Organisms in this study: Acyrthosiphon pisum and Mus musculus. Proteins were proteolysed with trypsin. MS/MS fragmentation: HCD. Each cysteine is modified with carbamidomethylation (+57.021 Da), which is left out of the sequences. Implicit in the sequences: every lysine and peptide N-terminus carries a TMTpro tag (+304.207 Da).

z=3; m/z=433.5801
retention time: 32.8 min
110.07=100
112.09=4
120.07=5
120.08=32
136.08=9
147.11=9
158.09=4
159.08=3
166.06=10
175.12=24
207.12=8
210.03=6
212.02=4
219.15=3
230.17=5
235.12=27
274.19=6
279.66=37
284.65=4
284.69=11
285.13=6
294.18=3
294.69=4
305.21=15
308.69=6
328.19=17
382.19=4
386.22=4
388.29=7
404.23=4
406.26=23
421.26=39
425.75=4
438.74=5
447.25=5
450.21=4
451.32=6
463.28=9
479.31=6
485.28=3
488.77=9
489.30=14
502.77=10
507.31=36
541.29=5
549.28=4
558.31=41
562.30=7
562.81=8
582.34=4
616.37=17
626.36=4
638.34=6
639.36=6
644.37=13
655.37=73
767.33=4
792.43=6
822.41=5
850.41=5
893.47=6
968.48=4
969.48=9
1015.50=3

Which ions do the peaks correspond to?
175.12: y1+ +R, 274.19: y2+ +V, 421.26: y3+ +F, 558.31: y4+ +H, 279.66: y4++, 655.37: y5+ +P, 328.19: y5++, 792.43: y6+ +H, 893.47: y7+ +T, 406.26: b1+ +T, 507.31: b2+ +T, 644.37: b3+ +H, 158.09: y1-NH3+, 404.23: y3-NH3+, 541.29: y4-NH3+, 638.34: y5-NH3+, 489.30: b2-H2O+, 626.36: b3-H2O+, 479.31: a2+, 616.37: a3+, 207.12: internal-HP-CO, 235.12: internal-HP, 285.13: internal-HF, 382.19: internal-PHF, 110.07: immonium H, 112.09: immonium R-NH3, 120.08: immonium F, 305.21: whole tag

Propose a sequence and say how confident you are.
#1 TTHPHFVR - 99%

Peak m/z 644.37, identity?
The ion b3+ gives the peak at m/z 644.37; it corresponds to the first 3 residues (TTH), charge 1+.

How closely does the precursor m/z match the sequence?
Error in ppm: -2.4 (calculated m/z 433.5811).

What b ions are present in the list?
b1, b2 and b3.

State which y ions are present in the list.
y1, y2, y3, y4, y5, y6 and y7.